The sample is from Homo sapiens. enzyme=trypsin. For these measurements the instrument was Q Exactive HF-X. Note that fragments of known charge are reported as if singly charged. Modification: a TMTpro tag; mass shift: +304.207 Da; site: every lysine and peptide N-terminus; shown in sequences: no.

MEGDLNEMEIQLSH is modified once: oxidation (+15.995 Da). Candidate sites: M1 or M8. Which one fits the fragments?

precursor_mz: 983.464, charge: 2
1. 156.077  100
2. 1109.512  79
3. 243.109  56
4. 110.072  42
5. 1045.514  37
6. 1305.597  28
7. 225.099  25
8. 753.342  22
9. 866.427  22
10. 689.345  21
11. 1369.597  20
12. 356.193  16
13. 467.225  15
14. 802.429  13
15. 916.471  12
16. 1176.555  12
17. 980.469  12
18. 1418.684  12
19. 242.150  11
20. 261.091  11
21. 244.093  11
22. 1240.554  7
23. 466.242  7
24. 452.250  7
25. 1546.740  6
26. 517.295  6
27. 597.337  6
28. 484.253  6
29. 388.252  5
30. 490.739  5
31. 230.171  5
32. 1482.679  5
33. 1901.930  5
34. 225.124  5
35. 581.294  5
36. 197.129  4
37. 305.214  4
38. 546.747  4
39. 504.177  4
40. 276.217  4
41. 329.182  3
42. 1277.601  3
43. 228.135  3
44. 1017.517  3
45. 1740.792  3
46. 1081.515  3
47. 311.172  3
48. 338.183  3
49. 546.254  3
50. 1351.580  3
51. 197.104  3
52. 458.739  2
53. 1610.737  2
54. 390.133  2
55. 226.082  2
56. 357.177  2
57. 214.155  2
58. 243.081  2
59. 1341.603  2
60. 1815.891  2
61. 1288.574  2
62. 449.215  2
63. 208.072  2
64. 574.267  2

The modified residue is M1: M[Oxidation]EGDLNEMEIQLSH. Ion(s) b4 at 753.342, b5 at 866.427 and b7 at 1109.512: match for M1, no match for M8.

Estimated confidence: 99%
Ions assigned: 110.072 Imm-H, 156.077 y1, 214.155 internal-IQ-CO, 225.099 y2-H2O, 226.082 internal-NE-H2O, 228.135 internal-LN, 242.150 internal-IQ, 243.081 internal-EM-H2O, 243.109 y2, 244.093 internal-NE, 261.091 internal-EM, 305.214 whole tag, 311.172 internal-QLS-H2O, 329.182 internal-QLS, 338.183 y3-H2O, 356.193 y3, 357.177 internal-LNE, 390.133 internal-EME, 452.250 b1, 466.242 y4-H2O, 467.225 y4-NH3, 484.253 y4, 504.177 internal-NEME, 517.295 b2-CH4SO, 581.294 b2, 597.337 y5, 689.345 b4-CH4SO, 753.342 b4, 802.429 b5-CH4SO, 866.427 b5, 916.471 b6-CH4SO, 980.469 b6, 1045.514 b7-CH4SO, 1081.515 a7, 1109.512 b7, 1176.555 b8-CH4SO, 1240.554 b8, 1305.597 b9-CH4SO, 1341.603 a9, 1351.580 b9-H2O, 1369.597 b9, 1418.684 b10-CH4SO, 1482.679 b10, 1546.740 b11-CH4SO, 1610.737 b11